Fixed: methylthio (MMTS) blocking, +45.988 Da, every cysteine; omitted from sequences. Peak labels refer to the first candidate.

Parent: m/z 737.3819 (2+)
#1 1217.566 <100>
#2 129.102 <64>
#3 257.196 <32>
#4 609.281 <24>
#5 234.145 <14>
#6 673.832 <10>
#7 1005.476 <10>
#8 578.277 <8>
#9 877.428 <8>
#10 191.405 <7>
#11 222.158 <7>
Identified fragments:
| m/z | ion |
|---|---|
| 129.102 | y1-H2O |
| 234.145 | y2 |
| 257.196 | b2 |
| 578.277 | y5 |
| 609.281 | y11(2+) |
| 877.428 | y8 |
| 1005.476 | y9 |
| 1217.566 | y11 |
Call: KKPDQADLSQESK [90%]
Modified residues: none
Formula: C61H104N18O24
Monoisotopic mass: 1472.7471 Da
Error: +1.5 ppm
Bond coverage: 5 of 12
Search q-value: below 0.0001
Source protein: Serine/threonine-protein kinase RCK2 (RCK2, P38623)
Protein positions: 11-23

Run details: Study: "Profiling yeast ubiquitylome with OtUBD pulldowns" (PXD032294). The sample analysed here came from Saccharomyces cerevisiae. Sample conditions: material: whole cell lysate, affinity pulldown eluate; medium: YPD; time: mid-exponential phase. Proteolysis: trypsin. What were the spectra measured on? Q Exactive.